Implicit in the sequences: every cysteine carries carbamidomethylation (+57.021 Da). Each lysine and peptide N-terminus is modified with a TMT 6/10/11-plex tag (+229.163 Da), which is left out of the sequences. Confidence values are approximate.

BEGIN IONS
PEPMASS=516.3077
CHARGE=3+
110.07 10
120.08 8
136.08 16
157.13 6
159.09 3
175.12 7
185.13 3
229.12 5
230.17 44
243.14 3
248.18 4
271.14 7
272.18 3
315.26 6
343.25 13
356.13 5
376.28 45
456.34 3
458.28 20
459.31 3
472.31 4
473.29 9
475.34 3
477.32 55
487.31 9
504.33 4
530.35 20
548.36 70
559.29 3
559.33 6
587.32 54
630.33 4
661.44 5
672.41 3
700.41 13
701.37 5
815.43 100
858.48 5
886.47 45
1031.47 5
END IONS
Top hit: IDEIDAIATK (99%)
Formula: C63[13C]8H121N13[15N]2O22 | Monoisotopic mass: 1545.9020 Da | Cleavages seen: 9 of 9 | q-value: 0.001 | Protein match: 26S proteasome regulatory subunit 6B (PSMC4, P43686) | Location: 264-273 | Precursor neutral mass: 1545.901 Da | Order taken from the database: none
Peak labels: 157.13: int(AI-CO); 185.13: int(AI); 229.12: int(ID); 230.17: tag ion; 315.26: a1; 343.25: b1; 376.28: y1; 458.28: b2; 459.31: y2-H2O; 477.32: y2; 530.35: y3-H2O; 548.36: y3; 559.33: a3; 587.32: b3; 661.44: y4; 672.41: a4; 700.41: b4; 815.43: b5; 858.48: a6; 886.47: b6

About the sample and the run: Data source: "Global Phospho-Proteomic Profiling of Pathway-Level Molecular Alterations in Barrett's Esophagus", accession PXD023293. The sample under study is from Homo sapiens. Sample details: material: esophageal biopsy; multiplexed: Barrett's esophagus, paired adjacent normal and non-Barrett's control biopsies. Proteolysis was carried out with trypsin. Instrument = Q Exactive HF-X. Note that fragments of known charge are reported as if singly charged.